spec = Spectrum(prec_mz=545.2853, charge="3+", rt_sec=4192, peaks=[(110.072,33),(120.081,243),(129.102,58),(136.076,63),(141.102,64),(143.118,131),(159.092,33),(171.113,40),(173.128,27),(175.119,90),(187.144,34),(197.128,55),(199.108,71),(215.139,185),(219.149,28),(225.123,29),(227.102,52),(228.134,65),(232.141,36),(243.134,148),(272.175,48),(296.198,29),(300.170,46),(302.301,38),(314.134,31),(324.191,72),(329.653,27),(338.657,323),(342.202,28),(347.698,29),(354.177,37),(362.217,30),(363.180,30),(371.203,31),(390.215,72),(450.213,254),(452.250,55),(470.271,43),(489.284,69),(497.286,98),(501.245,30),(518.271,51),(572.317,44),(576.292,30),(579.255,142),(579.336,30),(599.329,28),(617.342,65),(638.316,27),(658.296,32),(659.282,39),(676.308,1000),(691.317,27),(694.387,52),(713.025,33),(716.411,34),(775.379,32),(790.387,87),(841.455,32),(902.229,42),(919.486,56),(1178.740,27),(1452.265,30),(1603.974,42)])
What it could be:
#1 ELVQK(gg)FVPESMGR (99%)
PTMs: a diglycine remnant of ubiquitin on K5; Chemical formula: C71H116N20O22S; Calculated mass: 1632.8294 Da; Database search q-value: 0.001; Order taken from the database: E1-L2, Q4-F6
Matched peaks: 175.12 is y1 | 232.14 is y2 | 363.18 is y3 | 450.21 is y4 | 579.26 is y5 | 676.31 is y6 | 338.66 is y6^2 | 775.38 is y7 | 243.13 is b2 | 342.20 is b3 | 658.30 is y6-H2O | 659.28 is y6-NH3 | 329.65 is y6-H2O^2 | 638.32 is y10-NH3^2 | 225.12 is b2-H2O | 324.19 is b3-H2O | 452.25 is b4-H2O | 694.39 is b5-H2O | 347.70 is b5-H2O^2 | 841.46 is b6-H2O | 215.14 is a2 | 197.13 is internal VP | 199.11 is internal PE-CO | 227.10 is internal PE | 228.13 is internal VQ | 314.13 is internal PES | 362.22 is internal K(gg)F-CO | 371.20 is internal QK(gg) | 390.22 is internal K(gg)F | 470.27 is internal VQK(gg) | 489.28 is internal K(gg)FV | 518.27 is internal QK(gg)F | 617.34 is internal VQK(gg)F | 120.08 is imm(F)

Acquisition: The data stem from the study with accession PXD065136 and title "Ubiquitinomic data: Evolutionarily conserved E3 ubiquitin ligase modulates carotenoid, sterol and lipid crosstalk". Sampled organism(s): Phaffia rhodozyma. The sample: strain: CBS 6938; genotype: wild type; material: cells; time: 12 h culture; extract: K-ε-GG ubiquitin remnant peptide enrichment. Proteolysis: trypsin. Fragmentation by HCD; spectra measured on Q Exactive HF-X.